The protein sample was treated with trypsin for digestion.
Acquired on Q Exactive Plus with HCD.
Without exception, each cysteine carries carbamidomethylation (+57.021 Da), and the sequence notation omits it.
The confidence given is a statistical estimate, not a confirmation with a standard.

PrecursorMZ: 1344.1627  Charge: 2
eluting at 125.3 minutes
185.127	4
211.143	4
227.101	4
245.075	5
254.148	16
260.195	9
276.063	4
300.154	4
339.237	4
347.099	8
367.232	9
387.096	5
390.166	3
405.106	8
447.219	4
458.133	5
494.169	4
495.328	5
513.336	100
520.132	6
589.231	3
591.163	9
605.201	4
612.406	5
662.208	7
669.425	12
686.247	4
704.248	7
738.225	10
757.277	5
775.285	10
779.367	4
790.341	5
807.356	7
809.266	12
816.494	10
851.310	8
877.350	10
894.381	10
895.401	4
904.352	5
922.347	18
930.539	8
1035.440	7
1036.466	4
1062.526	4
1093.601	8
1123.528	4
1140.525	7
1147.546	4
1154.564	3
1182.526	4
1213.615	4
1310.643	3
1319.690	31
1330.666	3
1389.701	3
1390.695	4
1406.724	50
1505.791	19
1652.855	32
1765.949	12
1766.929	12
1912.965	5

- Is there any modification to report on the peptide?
  Negative.

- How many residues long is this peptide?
  24 residues.

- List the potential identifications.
  AIDECDAFIFVSPEYNFGVPGVLK, probability 99%

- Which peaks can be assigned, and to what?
  260.195,y2
513.336,y5
612.406,y6
669.425,y7
816.494,y8
930.539,y9
1093.601,y10
1319.690,y12
1406.724,y13
1505.791,y14
1652.855,y15
1765.949,y16
185.127,b2
300.154,b3
589.231,b5
704.248,b6
775.285,b7
922.347,b8
1035.440,b9
1389.701,y13-NH3
686.247,b6-H2O
757.277,b7-H2O
904.352,b8-H2O
227.101,internal-PE
245.075,internal-DE
254.148,internal-GVP
276.063,internal-CD
347.099,internal-CDA
367.232,internal-PGVL
387.096,internal-DEC-H2O
390.166,internal-PEY
405.106,internal-DEC
447.219,internal-DAFI
494.169,internal-CDAF
520.132,internal-DECD
1390.695,y13-NH3 isotope